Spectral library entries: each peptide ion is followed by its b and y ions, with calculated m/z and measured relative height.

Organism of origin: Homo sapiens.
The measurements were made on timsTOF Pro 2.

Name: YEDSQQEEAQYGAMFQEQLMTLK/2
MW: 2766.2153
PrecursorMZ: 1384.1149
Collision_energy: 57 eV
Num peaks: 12
492.285 100 y4
605.369 24 y5
623.231 52 b5
751.289 86 b6
880.332 6 b7
1009.375 32 b8
1080.412 56 b9
1208.470 60 b10
1268.638 67 y10
1339.675 8 y11
1499.592 51 b13
1630.633 33 b14

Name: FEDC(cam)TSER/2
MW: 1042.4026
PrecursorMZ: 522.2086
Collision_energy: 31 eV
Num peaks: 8
304.162 33 y2
391.194 24 y3
392.145 29 b3
492.241 24 y4
652.272 35 y5
767.299 100 y6
869.298 2 b7
896.341 26 y7

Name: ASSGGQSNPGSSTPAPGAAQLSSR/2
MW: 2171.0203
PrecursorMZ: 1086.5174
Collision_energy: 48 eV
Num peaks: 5
661.363 8 y6
886.474 21 y9
1054.564 75 y11
1155.612 23 y12
1215.524 100 b14

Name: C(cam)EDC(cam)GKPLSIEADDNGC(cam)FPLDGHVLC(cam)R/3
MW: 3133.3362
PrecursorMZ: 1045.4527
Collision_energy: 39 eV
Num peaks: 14
448.234 100 y3
533.777 71 y9++
741.382 65 y6
750.255 48 b6
795.824 87 b14++
856.409 28 y7
923.404 63 y16++
961.372 94 b17++
1034.906 16 b18++
1044.467 14 y18++
1047.423 92 b9
1066.546 43 y9
1087.983 57 y19++
1400.604 55 b25++

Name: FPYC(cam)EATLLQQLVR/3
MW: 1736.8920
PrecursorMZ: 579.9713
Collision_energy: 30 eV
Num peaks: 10
274.187 81 y2
515.330 83 y4
568.222 100 b4
643.389 90 y5
756.473 87 y6
768.302 50 b6
869.350 87 b7
869.557 51 y7
982.434 43 b8
1095.518 30 b9

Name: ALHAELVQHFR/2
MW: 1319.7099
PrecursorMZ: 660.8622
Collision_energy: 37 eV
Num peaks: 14
322.187 49 y2
393.224 41 b4
459.246 55 y3
522.267 53 b5
587.305 95 y4
635.351 5 b6
686.373 48 y5
734.420 33 b7
799.457 50 y6
862.478 30 b8
928.500 43 y7
999.537 100 y8
1136.596 4 y9
1249.680 36 y10

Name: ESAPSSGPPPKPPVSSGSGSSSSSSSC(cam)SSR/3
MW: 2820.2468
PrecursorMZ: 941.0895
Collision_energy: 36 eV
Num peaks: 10
472.204 100 b5
616.257 48 b7
683.278 43 y6
713.310 41 b8
852.415 40 b19++
944.374 41 y9
1132.016 55 y24++
1262.491 57 y13
1267.575 63 y27++
1324.075 37 b29++

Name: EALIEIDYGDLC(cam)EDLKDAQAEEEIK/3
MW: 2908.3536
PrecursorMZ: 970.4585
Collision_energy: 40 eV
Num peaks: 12
314.171 74 b3
556.298 100 b5
669.382 97 b6
981.952 72 y17++
996.959 28 b17++
1032.484 68 y9
1063.483 95 y18++
1120.997 63 y19++
1160.579 97 y10
1177.539 86 y20++
1242.060 7 y21++
1298.602 6 y22++

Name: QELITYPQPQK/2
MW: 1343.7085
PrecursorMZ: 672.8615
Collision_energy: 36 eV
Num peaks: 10
371.193 100 b3
372.224 55 y3
484.277 87 b4
597.336 72 y5
748.388 67 b6
760.399 97 y6
845.440 60 b7
861.446 42 y7
974.531 79 y8
1070.552 67 b9

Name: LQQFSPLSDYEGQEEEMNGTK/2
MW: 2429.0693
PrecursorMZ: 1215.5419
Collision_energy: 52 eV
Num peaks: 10
370.208 100 b3
419.225 27 y4
550.265 25 y5
604.309 39 b5
679.308 29 y6
701.362 40 b6
814.446 27 b7
1122.473 41 y10
1251.516 64 y11
1414.579 57 y12

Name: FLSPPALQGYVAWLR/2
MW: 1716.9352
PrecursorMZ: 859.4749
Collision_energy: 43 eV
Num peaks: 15
288.203 39 y2
348.192 54 b3
445.245 94 b4
474.282 41 y3
542.297 100 b5
613.334 73 b6
644.388 65 y5
726.419 57 b7
864.473 42 y7
992.531 59 y8
1105.615 16 y9
1176.652 35 y10
1273.705 80 y11
1370.758 42 y12
1457.790 49 y13

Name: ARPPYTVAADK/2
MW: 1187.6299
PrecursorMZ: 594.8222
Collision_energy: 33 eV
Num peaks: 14
228.146 51 b2
333.177 48 y3
404.214 52 y4
503.282 53 y5
585.314 35 b5
604.330 33 y6
686.362 88 b6
767.393 5 y7
785.430 47 b7
856.468 100 b8
864.446 38 y8
927.505 98 b9
961.499 29 y9
1042.532 57 b10

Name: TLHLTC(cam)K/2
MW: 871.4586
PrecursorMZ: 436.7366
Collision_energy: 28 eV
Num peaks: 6
307.143 37 y2
352.198 43 b3
408.191 42 y3
521.275 100 y4
566.330 76 b5
658.334 99 y5